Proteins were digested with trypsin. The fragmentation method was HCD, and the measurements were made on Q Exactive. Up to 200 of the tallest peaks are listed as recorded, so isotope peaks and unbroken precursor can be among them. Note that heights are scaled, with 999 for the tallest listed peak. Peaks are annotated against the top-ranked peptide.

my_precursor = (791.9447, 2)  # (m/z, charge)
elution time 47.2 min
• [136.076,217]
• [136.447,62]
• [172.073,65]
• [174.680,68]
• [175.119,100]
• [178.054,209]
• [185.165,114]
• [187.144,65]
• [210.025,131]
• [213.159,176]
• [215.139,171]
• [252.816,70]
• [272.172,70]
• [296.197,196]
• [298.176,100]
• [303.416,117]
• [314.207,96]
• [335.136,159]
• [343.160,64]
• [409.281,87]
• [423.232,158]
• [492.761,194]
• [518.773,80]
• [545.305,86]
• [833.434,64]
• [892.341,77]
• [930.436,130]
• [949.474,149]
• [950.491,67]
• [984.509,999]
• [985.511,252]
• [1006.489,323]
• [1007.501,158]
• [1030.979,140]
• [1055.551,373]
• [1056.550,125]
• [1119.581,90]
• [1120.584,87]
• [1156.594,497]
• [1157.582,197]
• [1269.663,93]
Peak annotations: 175.119 = y1 +R, 545.305 = y4 +QEL, 984.509 = y8, 492.761 = y8++, 1055.551 = y9 +A, 1156.594 = y10 +T, 1269.663 = y11 +I, 213.159 = b2 +VL, 314.207 = b3 +T, 296.197 = b3-H2O, 409.281 = b4-H2O, 185.165 = a2, 187.144 = internal LT-CO, 215.139 = internal LT, 343.160 = internal VQD, 985.511 = y8 iso1, 1056.550 = y9 iso1
Candidate: VLTITAPVQDQELR (confidence 0.99)
Modified residues: none
Formula: C69H119N19O23
Mass error: +1.4 ppm
Matched intensity: 55%
Backbone bonds with an ion: 7 of 13
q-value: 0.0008